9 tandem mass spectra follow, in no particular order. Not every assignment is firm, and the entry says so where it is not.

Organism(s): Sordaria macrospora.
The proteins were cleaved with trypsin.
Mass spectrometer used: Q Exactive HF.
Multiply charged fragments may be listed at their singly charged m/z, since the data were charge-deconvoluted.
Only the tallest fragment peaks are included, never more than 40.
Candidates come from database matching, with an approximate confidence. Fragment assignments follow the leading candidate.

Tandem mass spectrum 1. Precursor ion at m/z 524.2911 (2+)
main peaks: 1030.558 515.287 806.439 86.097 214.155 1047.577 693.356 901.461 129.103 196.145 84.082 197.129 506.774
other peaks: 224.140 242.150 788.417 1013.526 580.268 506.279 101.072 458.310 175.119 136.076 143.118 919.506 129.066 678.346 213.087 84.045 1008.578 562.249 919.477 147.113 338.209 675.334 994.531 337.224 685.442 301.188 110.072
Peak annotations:
147.113	y1 +K
301.188	y3 +GP
580.268	y5 +E[+21.9819]Q
693.356	y6 +L
806.439	y7 +I
242.150	b2 +QI
129.103	y1-H2O
224.140	b2-H2O
337.224	b3-H2O
338.209	b3-NH3
101.072	a1
214.155	a2
515.287	prec-H2O^2+
1047.577	prec
84.045	immonium Q-NH3
84.082	immonium K-NH3
86.097	immonium L/I
Suggested sequence: QIILEQGPK, carrying a sodium ion in place of a proton (+21.982 Da) at an undetermined site 0.90
Source protein: Pyruvate carboxylase (SMACR_05967, A0A8S8ZUM7) | Species: Sordaria macrospora

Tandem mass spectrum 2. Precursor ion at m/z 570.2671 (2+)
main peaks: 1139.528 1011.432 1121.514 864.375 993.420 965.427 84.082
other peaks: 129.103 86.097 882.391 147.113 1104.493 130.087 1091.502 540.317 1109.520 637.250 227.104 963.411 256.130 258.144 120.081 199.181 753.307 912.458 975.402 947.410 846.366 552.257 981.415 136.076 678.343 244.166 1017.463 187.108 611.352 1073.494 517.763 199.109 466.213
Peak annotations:
147.113	y1 +K
753.307	y6
637.250	b6
864.375	b8 +LN
993.420	b9 +E
129.103	y1-H2O
130.087	y1-NH3
258.144	y2-H2O
256.130	b3-H2O
846.366	b8-H2O
975.402	b9-H2O
965.427	a9
1139.528	prec
84.082	immonium K-NH3
86.097	immonium L/I
Suggested sequence: SSVIPDLNEK with a calcium ion in place of two protons (+37.947 Da); the site is not settled 0.40; none of these 0.60

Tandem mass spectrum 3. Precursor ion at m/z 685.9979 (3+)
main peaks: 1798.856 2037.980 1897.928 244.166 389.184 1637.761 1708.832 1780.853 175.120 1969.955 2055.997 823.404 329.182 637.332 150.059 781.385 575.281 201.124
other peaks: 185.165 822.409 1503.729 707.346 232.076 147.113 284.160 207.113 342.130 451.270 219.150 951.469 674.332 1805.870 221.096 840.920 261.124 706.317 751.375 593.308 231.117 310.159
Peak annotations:
175.120	y1 +R
451.270	y3 +YI
637.332	y5 +AD
751.375	y6 +N
822.409	y7 +A
951.469	y8 +Q[+0.9840]
310.159	y5-H2O^2+
231.117	b2-H2O
Suggested sequence: FTVMATPEDLQ[+0.9840]ANADYIR 0.50; FTVMATPEDLQANADYIR with an M+1 precursor 0.35; none of these 0.15
The 1 Da shift has two readings: isotope or deamidation.
Source protein: Biotin carboxylase (SMACR_09567, A0A8S8ZG96) | Species: Sordaria macrospora

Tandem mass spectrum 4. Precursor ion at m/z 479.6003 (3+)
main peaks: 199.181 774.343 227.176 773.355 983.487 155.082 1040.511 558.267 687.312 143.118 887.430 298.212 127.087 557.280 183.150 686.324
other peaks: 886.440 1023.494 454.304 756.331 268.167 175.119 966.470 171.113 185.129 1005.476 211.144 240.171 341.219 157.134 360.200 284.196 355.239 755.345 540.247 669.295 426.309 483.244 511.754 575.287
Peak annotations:
175.119	y1 +R
360.200	y3 +GQ
557.280	y5 +NT[-18.0106]
686.324	y6 +E
773.355	y7 +S
886.440	y8 +L
983.487	y9 +P
1040.511	y10 +G
227.176	b2 +LL
298.212	b3 +A
454.304	b5 +VG
669.295	y6-NH3
755.345	y7-H2O
756.331	y7-NH3
966.470	y9-NH3
483.244	y9-H2O^2+
1023.494	y10-NH3
511.754	y10-H2O^2+
199.181	a2
426.309	a5
127.087	int. GP-CO
143.118	int. AV-CO
155.082	int. GP
157.134	int. LA-CO
171.113	int. AV
183.150	int. PL-CO
185.129	int. LA
211.144	int. PL
268.167	int. GPL
284.196	int. LAV
341.219	int. LAVG
Suggested sequence: LLAVGPLSENT[-18.0106]GQR 0.50; LLAVGPLSE[-18.0106]NTGQR 0.35; none of these 0.15
The peaks do not settle the modification site.
Source protein: Pyruvate carboxylase (SMACR_05967, A0A8S8ZUM7) | Species: Sordaria macrospora

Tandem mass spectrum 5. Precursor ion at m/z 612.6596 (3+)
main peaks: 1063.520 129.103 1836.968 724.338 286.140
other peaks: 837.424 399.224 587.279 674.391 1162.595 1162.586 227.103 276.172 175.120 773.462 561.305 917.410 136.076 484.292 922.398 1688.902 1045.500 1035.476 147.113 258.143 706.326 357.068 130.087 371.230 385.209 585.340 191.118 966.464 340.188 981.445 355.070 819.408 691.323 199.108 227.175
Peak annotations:
147.113	y1 +K
587.279	y6
724.338	y7 +H
837.424	y8 +L
966.464	y9 +E
1063.520	y10 +P
1162.586	y11 +V
1688.902	y16
276.172	b2 +FK
561.305	b5 +GDI
674.391	b6 +I
773.462	b7 +V
129.103	y1-H2O
130.087	y1-NH3
258.143	y2-NH3
706.326	y7-H2O
819.408	y8-H2O
1045.500	y10-H2O
199.108	int. PE-CO
227.103	int. PE
227.175	int. II
286.140	int. GDI
340.188	int. PEL
399.224	int. GDII
Suggested sequence: FKGDIIVPELHD[-18.0106]ASGQK 0.75; FKGDIIVPELHDAS[-18.0106]GQK 0.15
The peaks do not settle the modification site.
Source protein: Pyruvate carboxylase (SMACR_05967, A0A8S8ZUM7) | Species: Sordaria macrospora

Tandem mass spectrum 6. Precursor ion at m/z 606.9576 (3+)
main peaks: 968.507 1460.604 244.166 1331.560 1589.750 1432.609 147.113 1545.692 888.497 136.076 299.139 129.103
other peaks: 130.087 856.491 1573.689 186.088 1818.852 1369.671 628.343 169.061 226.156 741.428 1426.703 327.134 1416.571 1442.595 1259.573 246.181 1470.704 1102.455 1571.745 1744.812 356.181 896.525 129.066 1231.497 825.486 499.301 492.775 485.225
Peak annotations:
147.113	y1 +K
246.181	y2 +V
1369.671	y13
186.088	b2 +GQ
1331.560	b13
1460.604	b14 +E
1573.689	b15 +I
129.103	y1-H2O
130.087	y1-NH3
1744.812	y16-NH3
169.061	b2-NH3
1442.595	b14-H2O
1432.609	a14
1545.692	a15
1818.852	prec
136.076	immonium Y
Suggested sequence: GQYTPVGAYLAGDEIVK plus a calcium ion in place of two protons (+37.947 Da), site not determined 0.40; none of these 0.60

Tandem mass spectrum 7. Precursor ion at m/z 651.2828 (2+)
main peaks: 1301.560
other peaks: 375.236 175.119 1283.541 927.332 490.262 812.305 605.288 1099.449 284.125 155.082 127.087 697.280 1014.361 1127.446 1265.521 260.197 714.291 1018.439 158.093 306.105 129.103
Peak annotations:
175.119	y1 +R
375.236	y3 +SI
490.262	y4 +D
605.288	y5 +D
155.082	b2 +GP
306.105	b3 +E[+21.9819]
697.280	b6 +YVE
812.305	b7 +D
927.332	b8 +D
1014.361	b9 +S
1127.446	b10 +I
158.093	y1-NH3
127.087	a2
1099.449	a10
1301.560	prec
Suggested sequence: GPEYVEDDSIR and a sodium ion in place of a proton (+21.982 Da), position not fixed by the fragments 0.90
Source protein: Biotin carboxylase (SMACR_09567, A0A8S8ZG96) | Species: Sordaria macrospora

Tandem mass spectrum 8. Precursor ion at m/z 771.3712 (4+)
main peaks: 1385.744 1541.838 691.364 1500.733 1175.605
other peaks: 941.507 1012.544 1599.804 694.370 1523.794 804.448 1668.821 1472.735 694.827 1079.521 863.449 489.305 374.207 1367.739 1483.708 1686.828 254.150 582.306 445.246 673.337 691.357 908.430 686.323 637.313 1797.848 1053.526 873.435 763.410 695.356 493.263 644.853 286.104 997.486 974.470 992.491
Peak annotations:
493.263	y5
691.364	y7 +PT
863.449	y9 +TA
992.491	y10 +T[+27.9949]
1079.521	y11 +S
997.486	b9
637.313	b11^2+ +FE
1500.733	b13 +NI
1599.804	b14 +V
1686.828	b15 +S
974.470	y10-H2O
1483.708	b13-NH3
1668.821	b15-H2O
1797.848	b16-H2O
1472.735	a13
Suggested sequence: KEGDDKPQVFENIVSESTST[+27.9949]TAPTSSATK 0.35; none of these 0.65

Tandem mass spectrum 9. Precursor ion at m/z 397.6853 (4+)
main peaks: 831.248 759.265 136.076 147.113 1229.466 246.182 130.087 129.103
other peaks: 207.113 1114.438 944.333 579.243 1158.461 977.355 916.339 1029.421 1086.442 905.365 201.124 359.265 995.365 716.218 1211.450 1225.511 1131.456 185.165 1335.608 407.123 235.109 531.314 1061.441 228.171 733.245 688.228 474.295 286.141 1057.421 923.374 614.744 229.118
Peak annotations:
147.113	y1 +K
246.182	y2 +V
359.265	y3 +I
474.295	y4 +D
531.314	y5 +G
235.109	b2 +AY
716.218	b6
831.248	b7 +D
944.333	b8 +L
1057.421	b9 +L
1114.438	b10 +G
1229.466	b11 +D
129.103	y1-H2O
130.087	y1-NH3
228.171	y2-H2O
1335.608	y12-H2O
1211.450	b11-H2O
207.113	a2
688.228	a6
916.339	a8
1029.421	a9
1086.442	a10
201.124	int. DL-CO
229.118	int. DL
286.141	int. LGD
136.076	immonium Y
Suggested sequence: AYEEANDLLGDIVK + a calcium ion in place of two protons (+37.947 Da) (site open) 0.90
Source protein: Pyruvate carboxylase (SMACR_05967, A0A8S8ZUM7) | Species: Sordaria macrospora